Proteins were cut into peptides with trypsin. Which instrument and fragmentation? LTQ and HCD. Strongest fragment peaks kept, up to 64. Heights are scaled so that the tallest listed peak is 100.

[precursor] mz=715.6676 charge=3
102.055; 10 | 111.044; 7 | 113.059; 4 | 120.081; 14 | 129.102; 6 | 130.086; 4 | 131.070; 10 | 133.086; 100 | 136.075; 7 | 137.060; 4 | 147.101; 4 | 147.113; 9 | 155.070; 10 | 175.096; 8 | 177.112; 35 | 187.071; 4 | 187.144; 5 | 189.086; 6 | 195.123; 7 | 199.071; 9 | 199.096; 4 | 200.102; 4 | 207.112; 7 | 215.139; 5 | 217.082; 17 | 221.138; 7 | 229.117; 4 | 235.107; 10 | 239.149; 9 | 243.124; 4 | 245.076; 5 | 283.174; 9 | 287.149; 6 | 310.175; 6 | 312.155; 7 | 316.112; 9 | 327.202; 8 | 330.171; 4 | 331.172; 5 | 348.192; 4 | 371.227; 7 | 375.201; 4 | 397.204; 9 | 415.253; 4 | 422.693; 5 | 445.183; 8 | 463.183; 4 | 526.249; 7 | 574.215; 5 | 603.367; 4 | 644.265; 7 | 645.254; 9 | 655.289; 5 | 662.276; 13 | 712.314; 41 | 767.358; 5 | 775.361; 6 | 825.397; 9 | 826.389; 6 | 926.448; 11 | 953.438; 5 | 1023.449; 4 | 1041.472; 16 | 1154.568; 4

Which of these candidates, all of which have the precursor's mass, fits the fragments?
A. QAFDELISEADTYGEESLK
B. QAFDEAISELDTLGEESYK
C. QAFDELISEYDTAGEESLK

QAFDEAISELDTLGEESYK, choice B. Matched b and y ions: 5 for A, 12 for B and 2 for C.

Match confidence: 0.99
Labelled peaks: 712.314 -> y_6, 1041.472 -> y_9, 120.081 -> immonium F, 662.276 -> b_6, 926.448 -> y_8, 102.055 -> immonium E, 397.204 -> y_3, 825.397 -> y_7, 147.113 -> y_1, 316.112 -> internal-DEA, 645.254 -> b_6-17, 136.075 -> immonium Y, 644.265 -> b_6-18, 526.249 -> y_4, 310.175 -> y_2, 129.102 -> y_1-18, 775.361 -> b_7, 574.215 -> b_5-17, 655.289 -> y_5, 200.102 -> b_2, 463.183 -> internal-AFDE, 130.086 -> y_1-17